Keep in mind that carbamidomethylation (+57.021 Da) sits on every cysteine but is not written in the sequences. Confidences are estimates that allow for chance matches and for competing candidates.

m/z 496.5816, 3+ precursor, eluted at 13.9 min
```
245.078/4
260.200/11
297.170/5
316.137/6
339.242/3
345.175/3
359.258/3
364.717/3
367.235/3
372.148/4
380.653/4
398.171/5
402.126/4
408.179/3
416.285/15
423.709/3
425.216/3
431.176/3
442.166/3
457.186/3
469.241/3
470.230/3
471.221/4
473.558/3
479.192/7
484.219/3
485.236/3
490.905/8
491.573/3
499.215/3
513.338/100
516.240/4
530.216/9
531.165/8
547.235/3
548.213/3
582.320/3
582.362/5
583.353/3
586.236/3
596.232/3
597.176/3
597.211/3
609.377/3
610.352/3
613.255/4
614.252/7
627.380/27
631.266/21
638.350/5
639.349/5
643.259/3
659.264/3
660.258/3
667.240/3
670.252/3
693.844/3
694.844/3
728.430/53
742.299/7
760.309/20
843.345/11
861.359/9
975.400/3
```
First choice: TKDGNDETNPGVLK
Reliability: 99%
Elemental formula: C61H102N18O25
Explained intensity: 66%
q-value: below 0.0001
Order not fixed by the main ion series: K2-D3, G4-N5, G11-K14
Assigned peaks:
y5	513.338
y7	728.430
y6	627.380
b6	631.266
b7	760.309
y4	416.285
b8-H2O	843.345
b8	861.359
precursor-NH3 3+	490.905
b7-H2O	742.299
b6 2+	316.137
b5	516.240
internal DGND	402.126
b6-H2O	613.255
b7-NH3 2+	372.148
internal DE	245.078
internal PGVL	367.235
y6-NH3	610.352
b3	345.175
b9	975.400
y13 2+	693.844
y7 2+	364.717
b5-NH3	499.215

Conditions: The sample was taken from Flavobacterium sp. F52. Experimental condition: material: whole cells; medium: minimal A medium with glucose. Enzymatic digestion was performed using trypsin. The instrument used was Orbitrap Fusion.